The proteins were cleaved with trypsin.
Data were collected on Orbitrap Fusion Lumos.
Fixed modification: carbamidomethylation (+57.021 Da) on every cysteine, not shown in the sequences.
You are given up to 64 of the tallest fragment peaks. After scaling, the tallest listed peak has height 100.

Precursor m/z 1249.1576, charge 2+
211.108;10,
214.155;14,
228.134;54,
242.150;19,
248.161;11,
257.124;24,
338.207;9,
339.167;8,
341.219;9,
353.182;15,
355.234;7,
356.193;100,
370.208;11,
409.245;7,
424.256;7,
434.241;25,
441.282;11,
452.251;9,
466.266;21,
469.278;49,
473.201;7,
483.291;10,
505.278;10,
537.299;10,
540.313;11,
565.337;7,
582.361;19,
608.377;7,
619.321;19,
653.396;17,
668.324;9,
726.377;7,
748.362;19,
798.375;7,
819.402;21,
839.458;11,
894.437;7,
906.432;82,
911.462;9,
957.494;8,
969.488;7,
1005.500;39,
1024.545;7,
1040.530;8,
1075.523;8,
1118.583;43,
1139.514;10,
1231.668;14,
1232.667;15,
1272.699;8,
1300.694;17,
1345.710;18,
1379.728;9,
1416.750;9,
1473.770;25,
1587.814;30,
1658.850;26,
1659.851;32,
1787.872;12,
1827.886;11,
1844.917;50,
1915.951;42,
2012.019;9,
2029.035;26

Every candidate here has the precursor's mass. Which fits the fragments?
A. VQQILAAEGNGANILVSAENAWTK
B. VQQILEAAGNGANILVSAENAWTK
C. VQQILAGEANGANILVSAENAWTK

Answer: C
The counts of b and y ions that match are 24 for A, 22 for B and 26 for C.

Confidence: confident, 99%
Labelled peaks:
| m/z | ion |
|---|---|
| 248.161 | y2 |
| 434.241 | y3 |
| 505.278 | y4 |
| 619.321 | y5 |
| 748.362 | y6 |
| 819.402 | y7 |
| 906.432 | y8 |
| 1005.500 | y9 |
| 1118.583 | y10 |
| 1231.668 | y11 |
| 1345.710 | y12 |
| 1416.750 | y13 |
| 1473.770 | y14 |
| 1587.814 | y15 |
| 1658.850 | y16 |
| 1844.917 | y18 |
| 1915.951 | y19 |
| 2029.035 | y20 |
| 228.134 | b2 |
| 356.193 | b3 |
| 469.278 | b4 |
| 582.361 | b5 |
| 653.396 | b6 |
| 839.458 | b8 |
| 1024.545 | b10 |
| 1379.728 | b14 |
| 1827.886 | y18-NH3 |
| 2012.019 | y20-NH3 |
| 211.108 | b2-NH3 |
| 339.167 | b3-NH3 |
| 452.251 | b4-NH3 |
| 565.337 | b5-NH3 |
| 441.282 | a4 |
| 214.155 | int QI-CO |
| 242.150 | int QI |
| 257.124 | int QQ |
| 341.219 | int NIL |
| 355.234 | int QIL |
| 370.208 | int QQI |
| 483.291 | int QQIL |
| 1232.667 | y11 iso1 |
| 1659.851 | y16 iso1 |